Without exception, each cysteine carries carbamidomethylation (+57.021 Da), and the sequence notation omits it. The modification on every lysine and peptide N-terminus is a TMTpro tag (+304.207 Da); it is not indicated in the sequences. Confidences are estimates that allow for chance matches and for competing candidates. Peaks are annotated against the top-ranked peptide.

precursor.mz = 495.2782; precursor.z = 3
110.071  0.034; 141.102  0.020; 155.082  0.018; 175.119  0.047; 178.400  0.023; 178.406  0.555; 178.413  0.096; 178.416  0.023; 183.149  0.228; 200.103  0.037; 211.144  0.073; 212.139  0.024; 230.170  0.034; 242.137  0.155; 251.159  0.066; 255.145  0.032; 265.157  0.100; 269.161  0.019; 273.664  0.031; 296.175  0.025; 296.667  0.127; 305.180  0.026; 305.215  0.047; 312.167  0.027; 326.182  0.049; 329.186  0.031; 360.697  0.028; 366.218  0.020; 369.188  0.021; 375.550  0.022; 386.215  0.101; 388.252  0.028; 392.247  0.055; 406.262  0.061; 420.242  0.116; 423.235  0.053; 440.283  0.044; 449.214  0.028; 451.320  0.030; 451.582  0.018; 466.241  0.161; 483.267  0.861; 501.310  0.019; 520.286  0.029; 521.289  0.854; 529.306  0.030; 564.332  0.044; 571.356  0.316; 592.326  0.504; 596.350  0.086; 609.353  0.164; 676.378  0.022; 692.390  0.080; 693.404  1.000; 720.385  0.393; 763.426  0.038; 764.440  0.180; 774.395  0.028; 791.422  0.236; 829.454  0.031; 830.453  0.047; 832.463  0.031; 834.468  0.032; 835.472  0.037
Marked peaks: int. PG 155.082, y(1) 175.119, int. PL-CO 183.149, int. AQ 200.103, int. PL 211.144, y(5)^2 242.137, y(2)-NH3 255.145, cleaved tag 305.215, y(3)-NH3 312.167, y(4)-NH3 369.188, y(4) 386.215, b(1) 406.262, y(5)-NH3 466.241, y(5) 483.267, b(2) 521.289, a(3) 564.332, b(3) 592.326, y(6) 596.350, y(7)-NH3 676.378, a(4) 692.390, y(7) 693.404, b(4) 720.385, a(5) 763.426, y(8) 764.440, b(5)-NH3 774.395, b(5) 791.422
Candidate: TDAQAPLPGGPR (confident)
Modified residues: only the fixed ones
Elemental formula: C58[13C]7H107N17[15N]2O20
Cleavages seen: 9 of 11
Measured neutral mass: 1482.813 Da
Order not shown by the fragments: G9-P11

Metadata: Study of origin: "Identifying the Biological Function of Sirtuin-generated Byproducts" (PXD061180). Species sampled: Homo sapiens. Conditions of this sample: strain: HCT116; material: cell lysate; extract: soluble fraction after 48-58 °C heat gradient; multiplexed treatments: water control, O-acetyl-ADP-ribose, ADP-ribose, nicotinamide, NAD, AMP (1 mM each). The peptides result from digestion with trypsin. Mass spectrometer Orbitrap Fusion Lumos, fragmentation HCD.